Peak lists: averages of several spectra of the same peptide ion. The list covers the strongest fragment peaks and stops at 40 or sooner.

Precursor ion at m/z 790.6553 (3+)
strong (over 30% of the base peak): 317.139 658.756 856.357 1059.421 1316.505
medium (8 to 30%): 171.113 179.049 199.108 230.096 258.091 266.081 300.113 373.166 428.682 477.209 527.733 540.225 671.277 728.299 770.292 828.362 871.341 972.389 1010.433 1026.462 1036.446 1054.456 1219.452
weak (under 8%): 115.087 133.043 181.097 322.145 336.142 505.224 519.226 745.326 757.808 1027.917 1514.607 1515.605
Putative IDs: {"C[+57.0215]RPPC[+57.0215]GQPTPC[+57.0215]STTC[+57.0215]RTSSC[+57.0215]": 0.99}
Modifications: carbamidomethylation on C1, carbamidomethylation on C5, carbamidomethylation on C11, carbamidomethylation on C15 and carbamidomethylation on C20
Matched intensity: 93%
Order taken from the database: C1-R2, P3-C5, C15-S18
Peak labels: 856.357 -> b7+; 1316.505 -> y11+; 658.756 -> y11++; 317.139 -> b2+; 1059.421 -> y9+; 1054.456 -> b9+; 828.362 -> a7+; 300.113 -> b2-NH3+; 428.682 -> b7++; 171.113 -> internal PT-CO; 258.091 -> internal PC[+57.0215]; 871.341 -> y7+; 1026.462 -> a9+; 179.049 -> y1+; 199.108 -> internal PT; 972.389 -> y8+; 1219.452 -> y10+; 527.733 -> b9++; 728.299 -> b6+; 671.277 -> b5+; 770.292 -> y6+; 540.225 -> internal PPC[+57.0215]GQ; 266.081 -> y2+; 230.096 -> internal PC[+57.0215]-CO; 477.209 -> b8++; 1036.446 -> b9-H2O+; 133.043 -> a1+; 181.097 -> internal PT-H2O; 1515.605 -> y13+ M+1; 757.808 -> y13++; 1514.607 -> y13+; 505.224 -> internal C[+57.0215]RTS; 336.142 -> b5++

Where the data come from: The sample was sourced from Homo sapiens. Fragmentation was done with HCD.